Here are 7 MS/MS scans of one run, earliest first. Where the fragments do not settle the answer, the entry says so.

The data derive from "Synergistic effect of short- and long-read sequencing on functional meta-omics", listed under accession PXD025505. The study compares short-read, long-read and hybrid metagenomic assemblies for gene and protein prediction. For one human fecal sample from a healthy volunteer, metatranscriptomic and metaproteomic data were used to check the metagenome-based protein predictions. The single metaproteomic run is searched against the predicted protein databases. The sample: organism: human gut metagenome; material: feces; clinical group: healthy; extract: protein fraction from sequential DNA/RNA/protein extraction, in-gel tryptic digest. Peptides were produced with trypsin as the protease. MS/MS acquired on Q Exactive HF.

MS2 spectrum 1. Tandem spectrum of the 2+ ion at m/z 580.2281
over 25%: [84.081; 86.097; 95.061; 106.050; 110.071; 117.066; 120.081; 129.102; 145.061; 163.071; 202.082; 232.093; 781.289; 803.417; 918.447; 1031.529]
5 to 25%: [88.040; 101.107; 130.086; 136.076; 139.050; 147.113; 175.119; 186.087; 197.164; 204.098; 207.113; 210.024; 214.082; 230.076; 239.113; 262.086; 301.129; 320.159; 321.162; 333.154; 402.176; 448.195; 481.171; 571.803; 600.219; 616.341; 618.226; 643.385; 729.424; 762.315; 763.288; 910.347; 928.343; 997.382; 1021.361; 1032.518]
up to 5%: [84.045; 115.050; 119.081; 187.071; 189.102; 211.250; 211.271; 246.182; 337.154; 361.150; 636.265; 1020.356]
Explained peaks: {"y1+ +S": 106.050, "y2+ +G": 163.071, "y5+ +TC[+57.0215]G": 481.171, "y6+ +H": 618.226, "y7+ +Y": 781.289, "b2+ +SG": 145.061, "b3+ +S": 232.093, "b9+": 997.382, "y1-H2O+": 88.040, "y3-H2O+": 202.082, "y6-H2O+": 600.219, "y7-H2O+": 763.288, "y8-H2O+": 910.347, "b3-H2O+": 214.082, "b4-H2O+": 361.150, "b7-H2O+": 762.315, "a2+": 117.066, "a3+": 204.098, "GG internal": 115.050, "HT internal": 239.113, "TC[+57.0215] internal": 262.086, "YH internal": 301.129, "YHT internal": 402.176, "FYH internal": 448.195, "H immonium": 110.071, "F immonium": 120.081, "Y immonium": 136.076}
Best hit: SGSFYHTC[+57.0215]GGS [99%]
Observed mass: 1158.442 Da

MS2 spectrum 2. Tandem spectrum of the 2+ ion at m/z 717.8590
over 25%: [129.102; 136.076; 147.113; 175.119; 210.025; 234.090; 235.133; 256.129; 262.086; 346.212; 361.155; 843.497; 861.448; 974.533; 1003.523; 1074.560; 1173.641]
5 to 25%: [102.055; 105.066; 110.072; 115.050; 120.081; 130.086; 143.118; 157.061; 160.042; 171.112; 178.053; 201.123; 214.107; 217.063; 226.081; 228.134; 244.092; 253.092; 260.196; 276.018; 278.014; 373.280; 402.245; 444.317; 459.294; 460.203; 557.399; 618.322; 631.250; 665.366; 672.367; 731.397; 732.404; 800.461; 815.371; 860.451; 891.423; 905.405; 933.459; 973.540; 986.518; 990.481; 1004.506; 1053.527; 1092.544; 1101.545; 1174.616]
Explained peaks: {"y1+ +K": 147.113, "y2+ +I": 260.196, "y3+ +L": 373.280, "y4+ +A": 444.317, "y5+ +I": 557.399, "y8+ +GND": 843.497, "y9+ +C[+57.0215]": 1003.523, "y10+ +A": 1074.560, "y11+ +V": 1173.641, "b2+ +SC[+71.0371]": 262.086, "b3+ +V": 361.155, "y1-H2O+": 129.102, "y1-NH3+": 130.086, "a2+": 234.090}
Best hit: SC[+71.0371]VAC[+57.0215]GNDIALIK [75%]
Observed mass: 1433.703 Da

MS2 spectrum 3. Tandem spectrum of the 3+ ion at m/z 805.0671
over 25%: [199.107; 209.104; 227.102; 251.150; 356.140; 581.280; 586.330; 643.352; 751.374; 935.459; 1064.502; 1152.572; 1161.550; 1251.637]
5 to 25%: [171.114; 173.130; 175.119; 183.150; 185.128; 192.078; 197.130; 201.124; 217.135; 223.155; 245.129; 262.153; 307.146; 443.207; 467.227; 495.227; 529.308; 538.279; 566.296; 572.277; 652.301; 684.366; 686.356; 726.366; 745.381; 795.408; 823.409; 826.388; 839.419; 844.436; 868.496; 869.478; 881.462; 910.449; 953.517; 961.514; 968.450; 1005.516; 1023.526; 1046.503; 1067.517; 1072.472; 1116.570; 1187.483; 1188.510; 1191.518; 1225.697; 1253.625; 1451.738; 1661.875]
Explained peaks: {"y1+ +R": 175.119, "y2+ +S": 262.153, "y5+ +PGL": 529.308, "y6+ +G": 586.330, "y7+ +G": 643.352, "y9+ +EY": 935.459, "y10+ +E": 1064.502, "y11+ +P": 1161.550, "y11++": 581.280, "b2+ +AI": 185.128, "b6+": 686.356, "b7+ +H": 823.409, "b8+ +S": 910.449, "b9+ +L": 1023.526, "b10+ +E": 1152.572, "b11+ +V": 1251.637, "y10-H2O+": 1046.503, "y11-H2O++": 572.277, "b9-H2O+": 1005.516, "b20-NH3++": 1067.517, "GL internal": 171.114, "SL-CO internal": 173.130, "VP internal": 197.130, "PE-CO internal": 199.107, "SL internal": 201.124, "LH-CO internal": 223.155, "PE internal": 227.102, "LH internal": 251.150, "HSLE internal": 467.227}
Best hit: AIEMQLHSLEVPEEYGGPGLSR selected as M+1 [99%]
Observed mass: 2412.179 Da (M+1 peak)

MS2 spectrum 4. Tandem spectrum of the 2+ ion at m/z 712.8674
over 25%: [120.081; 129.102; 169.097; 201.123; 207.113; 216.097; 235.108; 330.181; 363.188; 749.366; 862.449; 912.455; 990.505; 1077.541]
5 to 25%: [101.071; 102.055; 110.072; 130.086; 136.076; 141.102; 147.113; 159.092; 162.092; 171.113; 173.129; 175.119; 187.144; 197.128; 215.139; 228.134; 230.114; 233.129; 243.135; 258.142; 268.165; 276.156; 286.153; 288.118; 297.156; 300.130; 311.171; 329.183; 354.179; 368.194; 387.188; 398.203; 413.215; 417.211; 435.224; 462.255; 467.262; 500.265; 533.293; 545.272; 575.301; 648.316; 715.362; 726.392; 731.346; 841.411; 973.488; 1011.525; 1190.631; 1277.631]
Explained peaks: {"y1+ +R": 175.119, "y6+": 726.392, "y7+ +D": 841.411, "y8+ +A": 912.455, "y9+ +V": 1011.525, "b2+ +LG": 171.113, "b3+ +G": 228.134, "b5+ +NA": 413.215, "F immonium": 120.081}
Best hit: LGGNAVADFTVFGR selected as M+1 [85%]
Observed mass: 1423.720 Da (M+1 peak)

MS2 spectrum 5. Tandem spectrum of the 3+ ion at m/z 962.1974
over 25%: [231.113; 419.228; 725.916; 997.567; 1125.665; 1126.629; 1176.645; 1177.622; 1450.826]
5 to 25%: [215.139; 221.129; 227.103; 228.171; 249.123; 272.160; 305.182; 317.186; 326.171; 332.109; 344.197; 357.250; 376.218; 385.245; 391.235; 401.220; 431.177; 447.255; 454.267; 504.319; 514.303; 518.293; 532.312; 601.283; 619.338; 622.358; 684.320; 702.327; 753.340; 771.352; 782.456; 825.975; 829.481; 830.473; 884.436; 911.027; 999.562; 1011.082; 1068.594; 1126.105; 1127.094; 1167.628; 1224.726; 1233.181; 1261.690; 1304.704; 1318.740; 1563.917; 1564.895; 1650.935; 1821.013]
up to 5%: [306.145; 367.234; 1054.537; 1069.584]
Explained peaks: {"y3+ +GTK": 305.182, "y4+ +A": 376.218, "y5+ +A": 447.255, "y6+ +A": 518.293, "y7+ +T": 619.338, "y9+ +PI": 829.481, "y11+ +PA": 997.567, "y12+ +K": 1125.665, "y13+ +V": 1224.726, "y15+ +PE": 1450.826, "y15++": 725.916, "y16+ +L": 1563.917, "y16++": 782.456, "y17+ +S": 1650.935, "y17++": 825.975, "y19++ +GL": 911.027, "y21++ +VT": 1011.082, "y22++ +D": 1068.594, "y23++ +D": 1126.105, "y24++ +T": 1176.645, "y25++ +I": 1233.181, "y26++ +G": 1261.690, "b2+ +FT": 249.123, "b4+ +LG": 419.228, "b5+ +I": 532.312, "y24-H2O++": 1167.628, "b2-H2O+": 231.113, "b3-H2O+": 344.197, "b4-H2O+": 401.220, "b5-H2O+": 514.303, "a2+": 221.129, "a4+": 391.235, "a5+": 504.319, "TL internal": 215.139, "PE internal": 227.103, "VK internal": 228.171, "TLG internal": 272.160, "PEV internal": 326.171, "TDD internal": 332.109, "TLGI internal": 385.245, "TDDV internal": 431.177, "PEVK internal": 454.267, "PEVKPA internal": 622.358}
Best hit: FTLGITDDVTGLSLPEVKPAPITAAAGTK selected as M+1 [99%]
Observed mass: 2883.570 Da (M+1 peak)

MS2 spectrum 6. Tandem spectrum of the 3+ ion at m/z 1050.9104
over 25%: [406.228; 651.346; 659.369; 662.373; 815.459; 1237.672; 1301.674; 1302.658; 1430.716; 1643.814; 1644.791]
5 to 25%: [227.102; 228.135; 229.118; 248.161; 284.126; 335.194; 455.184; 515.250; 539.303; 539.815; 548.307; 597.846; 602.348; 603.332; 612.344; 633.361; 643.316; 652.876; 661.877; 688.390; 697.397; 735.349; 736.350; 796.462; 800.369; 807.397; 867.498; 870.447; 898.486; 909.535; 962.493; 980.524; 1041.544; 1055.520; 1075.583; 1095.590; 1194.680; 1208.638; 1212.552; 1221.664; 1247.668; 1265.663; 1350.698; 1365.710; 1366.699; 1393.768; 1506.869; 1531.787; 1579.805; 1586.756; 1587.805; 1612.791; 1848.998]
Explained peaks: {"y2+ +TK": 248.161, "y3+ +S": 335.194, "y4+ +A": 406.228, "y6+ +PV": 602.348, "y7+ +G": 659.369, "y9+ +GV": 815.459, "y10+ +M[+15.9949]": 962.493, "y11+ +I": 1075.583, "y13+ +PE": 1301.674, "y13++": 651.346, "y14+ +E": 1430.716, "y17+ +GGV": 1643.814, "b9+": 909.535, "b10++ +W": 548.307, "b11+ +V": 1194.680, "b11++": 597.846, "b12++ +A": 633.361, "b13++ +G": 661.877, "b14+ +A": 1393.768, "b14++": 697.397, "b15+ +L": 1506.869, "b19+": 1848.998, "y18-NH3++": 870.447, "b10-H2O++": 539.303, "b13-H2O++": 652.876, "b14-H2O++": 688.390, "b25-NH3++": 1237.672, "b26-H2O++": 1265.663, "EP internal": 227.102, "VAG internal": 228.135, "VE internal": 229.118, "b13++ isotope": 662.373}
Best hit: ELGVKPLATWVAGALGGVEPEIM[+15.9949]GVGPVASTK selected as M+1 [99%]
Observed mass: 3149.709 Da (M+1 peak)

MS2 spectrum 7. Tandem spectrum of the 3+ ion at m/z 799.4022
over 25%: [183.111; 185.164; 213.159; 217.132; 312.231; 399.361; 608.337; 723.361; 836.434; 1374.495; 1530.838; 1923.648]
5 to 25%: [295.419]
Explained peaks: {"y5+": 608.337, "y6+ +D": 723.361, "b2+ +VI": 213.159, "b3+ +V": 312.231, "a2+": 185.164}
Best hit: VIVAMGSIC[+57.0215]DVADEVIDYLNAK selected as M+1 [60%]
Observed mass: 2395.185 Da (M+1 peak)